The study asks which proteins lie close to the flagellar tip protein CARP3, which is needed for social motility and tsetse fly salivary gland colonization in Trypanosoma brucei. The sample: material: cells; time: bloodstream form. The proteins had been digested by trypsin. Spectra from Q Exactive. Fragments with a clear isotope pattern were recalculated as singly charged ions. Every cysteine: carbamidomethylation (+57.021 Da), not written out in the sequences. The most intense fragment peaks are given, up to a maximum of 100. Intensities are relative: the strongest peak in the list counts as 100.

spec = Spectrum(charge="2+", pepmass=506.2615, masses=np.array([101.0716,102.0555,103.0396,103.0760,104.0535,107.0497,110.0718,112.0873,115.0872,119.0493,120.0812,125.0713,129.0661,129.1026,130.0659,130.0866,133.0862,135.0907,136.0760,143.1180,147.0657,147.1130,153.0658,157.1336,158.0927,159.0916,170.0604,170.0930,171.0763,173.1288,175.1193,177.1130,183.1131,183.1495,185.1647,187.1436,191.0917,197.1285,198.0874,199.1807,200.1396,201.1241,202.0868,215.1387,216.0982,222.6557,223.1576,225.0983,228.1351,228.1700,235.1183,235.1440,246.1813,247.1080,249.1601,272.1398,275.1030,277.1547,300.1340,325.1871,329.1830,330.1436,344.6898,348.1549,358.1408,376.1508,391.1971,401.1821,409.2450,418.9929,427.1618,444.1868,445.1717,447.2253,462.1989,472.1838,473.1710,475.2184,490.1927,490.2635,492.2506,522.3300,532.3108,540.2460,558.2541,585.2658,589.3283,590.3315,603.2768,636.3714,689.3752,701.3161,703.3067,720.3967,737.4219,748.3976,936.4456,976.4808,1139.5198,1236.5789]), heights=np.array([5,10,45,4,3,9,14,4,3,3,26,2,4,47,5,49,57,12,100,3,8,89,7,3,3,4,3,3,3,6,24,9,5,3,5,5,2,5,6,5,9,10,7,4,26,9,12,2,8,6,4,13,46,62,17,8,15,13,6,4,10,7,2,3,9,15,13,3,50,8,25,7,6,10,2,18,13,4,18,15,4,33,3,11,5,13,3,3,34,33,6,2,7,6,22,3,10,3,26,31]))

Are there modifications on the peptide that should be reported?
Yes, cyclisation to pyroglutamate on the N-terminus.

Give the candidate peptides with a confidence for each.
[Gln->pyro-Glu]-QYTNLYVK [very high]

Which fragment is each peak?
[(136.0760, "imm Y"), (147.1130, "y1"), (247.1080, "a2"), (409.2450, "y3"), (130.0866, "y1-NH3"), (129.1026, "y1-H2O"), (246.1813, "y2"), (603.2768, "b5"), (522.3300, "y4"), (636.3714, "y5"), (216.0982, "TN internal"), (737.4219, "y6"), (472.1838, "b4-H2O"), (490.1927, "b4"), (249.1601, "LY-CO internal"), (275.1030, "b2"), (376.1508, "b3"), (490.2635, "NLYV internal"), (585.2658, "b5-H2O"), (277.1547, "LY internal"), (391.1971, "NLY internal"), (473.1710, "b4-NH3"), (329.1830, "TNL internal"), (200.1396, "NL-CO internal"), (358.1408, "b3-H2O"), (228.1351, "NL internal"), (228.1700, "y2-H2O"), (198.0874, "TN-H2O internal"), (720.3967, "y6-NH3"), (101.0716, "imm Q"), (348.1549, "a3"), (462.1989, "a4")]

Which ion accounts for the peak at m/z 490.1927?
The ion at m/z 490.1927 is b4, corresponding to the first 4 residues (QYTN), charge 1+.

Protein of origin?
Polyadenylate-binding protein (Tb09.211.2150, Q38DU2), residues 182 to 189.

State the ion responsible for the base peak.
mz=136.0760; ion=imm Y; description=the immonium ion of tyrosine

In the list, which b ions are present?
b2, b3, b4 and b5.